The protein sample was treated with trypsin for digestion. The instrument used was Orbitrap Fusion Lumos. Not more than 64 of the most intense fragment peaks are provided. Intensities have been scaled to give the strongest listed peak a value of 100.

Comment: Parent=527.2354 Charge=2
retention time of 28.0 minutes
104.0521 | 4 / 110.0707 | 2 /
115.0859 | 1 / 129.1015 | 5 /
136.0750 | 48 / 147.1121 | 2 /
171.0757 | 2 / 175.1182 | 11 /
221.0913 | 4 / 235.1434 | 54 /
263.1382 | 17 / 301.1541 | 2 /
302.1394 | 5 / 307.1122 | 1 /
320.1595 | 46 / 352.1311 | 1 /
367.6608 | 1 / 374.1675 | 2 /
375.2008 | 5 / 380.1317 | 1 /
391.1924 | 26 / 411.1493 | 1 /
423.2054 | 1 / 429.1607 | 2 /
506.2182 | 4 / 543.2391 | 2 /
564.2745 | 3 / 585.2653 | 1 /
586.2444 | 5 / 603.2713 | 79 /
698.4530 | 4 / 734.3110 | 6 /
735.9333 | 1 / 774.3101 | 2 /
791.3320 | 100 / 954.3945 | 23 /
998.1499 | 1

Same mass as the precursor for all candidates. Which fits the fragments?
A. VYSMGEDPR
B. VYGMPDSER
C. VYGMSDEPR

VYGMPDSER, listed as B. Looking at matched b and y ions, we get 4 for A, 11 for B and 9 for C.

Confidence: firm
Fragment matches: 175.12 [y1]; 391.19 [y3]; 506.22 [y4]; 603.27 [y5]; 302.14 [y5^2+]; 734.31 [y6]; 367.66 [y6^2+]; 791.33 [y7]; 954.39 [y8]; 263.14 [b2]; 320.16 [b3]; 374.17 [y3-NH3]; 585.27 [y5-H2O]; 586.24 [y5-NH3]; 774.31 [y7-NH3]; 235.14 [a2]; 221.09 [int YG]; 352.13 [int YGM]; 429.16 [int PDSE]; 104.05 [imm M]; 136.08 [imm Y]